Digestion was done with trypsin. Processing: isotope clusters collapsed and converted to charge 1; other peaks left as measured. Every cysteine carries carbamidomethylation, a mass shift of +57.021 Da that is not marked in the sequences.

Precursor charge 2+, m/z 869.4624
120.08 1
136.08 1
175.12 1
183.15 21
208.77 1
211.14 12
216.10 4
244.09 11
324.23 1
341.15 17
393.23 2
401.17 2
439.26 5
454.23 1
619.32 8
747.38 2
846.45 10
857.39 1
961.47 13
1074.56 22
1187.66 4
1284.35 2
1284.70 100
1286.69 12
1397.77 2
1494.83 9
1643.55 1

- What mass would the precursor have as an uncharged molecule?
  Evaluating 2 × (m/z − 1.00728) gives 1736.910 Da.

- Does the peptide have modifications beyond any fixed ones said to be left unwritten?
  No, none to report.

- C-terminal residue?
  Arginine, R.

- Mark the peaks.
  175.12  y1 +R
393.23  y3 +AF
619.32  y5 +PE
747.38  y6 +Q
846.45  y7 +V
961.47  y8 +D
1074.56  y9 +L
1284.70  y11 +PI
1397.77  y12 +I
1494.83  y13 +P
244.09  b2 +NE
341.15  b3 +P
454.23  b4 +I
216.10  a2
183.15  internal-PI-CO
211.14  internal-PI
324.23  internal-IPI
439.26  internal-PILD
120.08  imm(F)

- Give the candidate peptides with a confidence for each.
  NEPIPILDVQPEAFR (very high)